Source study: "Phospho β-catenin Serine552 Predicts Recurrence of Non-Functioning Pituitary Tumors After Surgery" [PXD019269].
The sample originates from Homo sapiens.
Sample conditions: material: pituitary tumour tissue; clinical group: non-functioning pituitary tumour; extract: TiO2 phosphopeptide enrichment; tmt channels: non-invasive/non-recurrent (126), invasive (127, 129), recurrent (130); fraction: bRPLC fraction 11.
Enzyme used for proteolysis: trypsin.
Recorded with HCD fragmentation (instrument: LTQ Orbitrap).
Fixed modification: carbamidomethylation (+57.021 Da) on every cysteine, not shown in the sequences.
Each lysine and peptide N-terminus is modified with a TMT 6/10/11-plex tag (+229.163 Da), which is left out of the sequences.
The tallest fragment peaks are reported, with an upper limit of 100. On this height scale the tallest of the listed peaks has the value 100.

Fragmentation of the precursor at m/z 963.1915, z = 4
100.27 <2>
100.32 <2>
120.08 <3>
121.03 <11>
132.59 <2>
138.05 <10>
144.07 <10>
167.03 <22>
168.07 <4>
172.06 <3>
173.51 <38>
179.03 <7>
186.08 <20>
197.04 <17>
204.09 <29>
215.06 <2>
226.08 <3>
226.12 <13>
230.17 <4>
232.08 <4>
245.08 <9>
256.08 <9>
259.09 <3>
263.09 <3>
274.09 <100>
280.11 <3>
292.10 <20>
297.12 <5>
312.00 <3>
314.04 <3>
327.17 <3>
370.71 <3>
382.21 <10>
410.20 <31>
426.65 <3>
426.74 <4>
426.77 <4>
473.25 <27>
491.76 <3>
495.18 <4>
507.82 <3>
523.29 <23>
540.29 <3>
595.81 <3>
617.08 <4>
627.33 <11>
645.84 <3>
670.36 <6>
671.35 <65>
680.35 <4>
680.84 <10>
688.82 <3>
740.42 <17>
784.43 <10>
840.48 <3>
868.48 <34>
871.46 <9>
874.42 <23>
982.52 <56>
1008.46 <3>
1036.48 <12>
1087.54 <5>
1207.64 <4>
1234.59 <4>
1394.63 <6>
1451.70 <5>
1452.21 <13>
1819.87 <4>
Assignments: 120.08 F immonium, 138.05 ox HexNAc fragment, 144.07 ox HexNAc fragment, 168.07 ox HexNAc-2H2O, 186.08 ox HexNAc-H2O, 204.09 ox HexNAc, 226.12 internal PQ, 230.17 whole tag, 274.09 ox NeuAc-H2O, 292.10 ox NeuAc, 327.17 internal PQT, 473.25 y4, 627.33 b3, 671.35 y6, 688.82 y12-H2O²⁺, 740.42 b4, 784.43 y7, 840.48 a5, 868.48 b5, 871.46 y8, 982.52 b6, 1087.54 y10, 1207.64 b8, 1394.63 y12, 1451.70 Y0²⁺, 1452.21 Y0²⁺ 13C
Matches:
- YSFLQNPQTSLCFSESIPTPSNR plus O-linked sugar of composition HexNAc1Hex1NeuAc2 (+947.323 Da), site not determined 90%
Measured neutral mass: 3848.737 Da